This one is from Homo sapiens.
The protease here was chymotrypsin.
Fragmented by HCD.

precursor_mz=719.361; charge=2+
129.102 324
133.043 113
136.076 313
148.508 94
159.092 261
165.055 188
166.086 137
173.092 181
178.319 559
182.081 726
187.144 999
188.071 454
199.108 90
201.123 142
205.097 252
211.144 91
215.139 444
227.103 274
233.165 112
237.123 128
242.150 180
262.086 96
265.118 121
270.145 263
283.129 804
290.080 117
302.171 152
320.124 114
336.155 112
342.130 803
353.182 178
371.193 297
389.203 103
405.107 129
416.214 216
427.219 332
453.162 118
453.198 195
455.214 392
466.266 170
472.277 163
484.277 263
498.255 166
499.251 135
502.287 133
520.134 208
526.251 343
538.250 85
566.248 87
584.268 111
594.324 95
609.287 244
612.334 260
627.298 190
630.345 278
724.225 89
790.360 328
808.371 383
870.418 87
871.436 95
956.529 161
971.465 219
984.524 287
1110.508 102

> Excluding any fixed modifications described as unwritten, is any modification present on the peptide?
No, none to report.

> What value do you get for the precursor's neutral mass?
Neutral mass: 1436.707 Da; formula: (m/z − 1.00728) × 2.

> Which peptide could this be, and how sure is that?
TISSLQPEDIATY
ID confidence: very strong, 99%
Alternative assignments: none

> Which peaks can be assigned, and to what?
136.076 is Y immonium | 182.081 is y1+ | 187.144 is a2+ | 215.139 is b2+ | 265.118 is y2-H2O+ | 283.129 is y2+ | 302.171 is b3+ | 336.155 is y3-H2O+ | 342.130 is int PED | 371.193 is b4-H2O+ | 389.203 is b4+ | 416.214 is int SSLQ | 455.214 is int PEDI | 484.277 is b5-H2O+ | 502.287 is b5+ | 526.251 is int PEDIA | 612.334 is b6-H2O+ | 627.298 is int PEDIAT | 630.345 is b6+ | 790.360 is y7-H2O+ | 808.371 is y7+ | 971.465 is b9+

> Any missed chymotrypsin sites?
Cleavage was missed after L5, for a total of 1.

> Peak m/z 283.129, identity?
m/z: 283.129 | Ion: y2+ | Description: the last 2 residues (TY), charge 1+